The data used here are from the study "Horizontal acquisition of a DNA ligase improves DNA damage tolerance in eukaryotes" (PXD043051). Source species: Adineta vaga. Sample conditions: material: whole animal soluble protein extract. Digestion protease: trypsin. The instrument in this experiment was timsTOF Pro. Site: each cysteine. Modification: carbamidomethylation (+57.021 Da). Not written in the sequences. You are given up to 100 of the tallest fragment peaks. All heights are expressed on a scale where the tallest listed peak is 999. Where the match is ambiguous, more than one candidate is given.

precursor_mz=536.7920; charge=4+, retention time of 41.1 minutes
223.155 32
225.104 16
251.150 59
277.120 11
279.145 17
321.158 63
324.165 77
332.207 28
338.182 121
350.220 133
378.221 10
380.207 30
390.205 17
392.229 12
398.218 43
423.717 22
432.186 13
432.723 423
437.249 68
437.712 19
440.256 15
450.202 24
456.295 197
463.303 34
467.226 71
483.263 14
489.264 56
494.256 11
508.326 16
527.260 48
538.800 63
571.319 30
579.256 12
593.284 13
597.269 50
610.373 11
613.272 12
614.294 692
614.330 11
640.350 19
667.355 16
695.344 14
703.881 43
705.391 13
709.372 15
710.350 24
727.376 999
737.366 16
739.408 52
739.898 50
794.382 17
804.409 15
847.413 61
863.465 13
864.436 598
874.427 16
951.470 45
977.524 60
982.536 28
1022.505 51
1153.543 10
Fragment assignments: 456.295 y4, 324.165 b3, 437.249 b4, 739.408 y14²⁺, 703.881 y13²⁺, 571.319 y5, 982.536 y9, 667.355 b6, 483.263 y9-NH3²⁺
Candidate: SHVIVMAAT[-18.0106]NRPNSIDPALR [0.35]; or anything else [0.65]
Neutral mass: 2143.139 Da